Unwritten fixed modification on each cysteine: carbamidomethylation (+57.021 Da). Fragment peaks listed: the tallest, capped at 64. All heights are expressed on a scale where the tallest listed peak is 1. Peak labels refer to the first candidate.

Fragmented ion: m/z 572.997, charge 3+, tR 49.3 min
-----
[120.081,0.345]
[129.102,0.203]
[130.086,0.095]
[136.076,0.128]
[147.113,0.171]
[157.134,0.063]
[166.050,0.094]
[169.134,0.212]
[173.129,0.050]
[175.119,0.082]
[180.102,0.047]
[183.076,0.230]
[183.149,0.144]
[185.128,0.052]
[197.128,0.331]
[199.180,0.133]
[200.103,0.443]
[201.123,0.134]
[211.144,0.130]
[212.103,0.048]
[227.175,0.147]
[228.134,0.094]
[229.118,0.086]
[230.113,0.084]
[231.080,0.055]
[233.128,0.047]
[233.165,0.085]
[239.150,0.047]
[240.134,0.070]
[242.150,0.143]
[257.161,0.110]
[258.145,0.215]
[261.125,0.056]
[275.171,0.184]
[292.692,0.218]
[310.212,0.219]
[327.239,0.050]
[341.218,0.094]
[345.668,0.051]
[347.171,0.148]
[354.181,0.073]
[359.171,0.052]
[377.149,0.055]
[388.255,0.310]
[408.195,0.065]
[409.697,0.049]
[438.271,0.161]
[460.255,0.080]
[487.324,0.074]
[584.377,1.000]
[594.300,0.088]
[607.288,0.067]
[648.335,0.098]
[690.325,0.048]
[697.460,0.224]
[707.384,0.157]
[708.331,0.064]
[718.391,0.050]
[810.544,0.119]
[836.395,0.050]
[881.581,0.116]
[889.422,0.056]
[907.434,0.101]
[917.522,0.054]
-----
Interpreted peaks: 120.081: F immonium | 129.102: y1-18 | 130.086: y1-17 | 147.113: y1 | 157.134: int AL-28 | 169.134: int PV-28 | 183.076: b2-17 | 183.149: int LP-28 | 185.128: int AL | 197.128: int PV | 199.180: int LL-28 | 200.103: b2 | 211.144: int LP | 212.103: int TQ-18 | 227.175: int LL | 230.113: int TQ | 242.150: int LQ | 257.161: y2-18 | 258.145: y2-17 | 261.125: int LM(+15.99) | 275.171: y2 | 292.692: y5(2+) | 310.212: int LPV | 341.218: int VLQ | 347.171: b3 | 377.149: int M(+15.99)TQ | 388.255: y3 | 408.195: int FLM(+15.99) | 438.271: int PVLQ | 460.255: b4 | 487.324: y4 | 584.377: y5 | 607.288: b5 | 690.325: b6-18 | 697.460: y6 | 708.331: b6 | 810.544: y7 | 836.395: b7 | 881.581: y8 | 889.422: b8-18 | 907.434: b8
Candidates, best first:
1. AQFLM(+15.99)TQALLPVLQK (prob. 0.99)
Mods: oxidation on M5
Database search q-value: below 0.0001
Organism: Aliivibrio salmonicida
Precursor neutral mass: 1715.969 Da

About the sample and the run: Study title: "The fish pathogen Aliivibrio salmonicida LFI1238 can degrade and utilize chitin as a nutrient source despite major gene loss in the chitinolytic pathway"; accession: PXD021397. The material is from Aliivibrio salmonicida LFI1238. Digestion enzyme: trypsin. The fragmentation method was HCD, and the measurements were made on Q Exactive.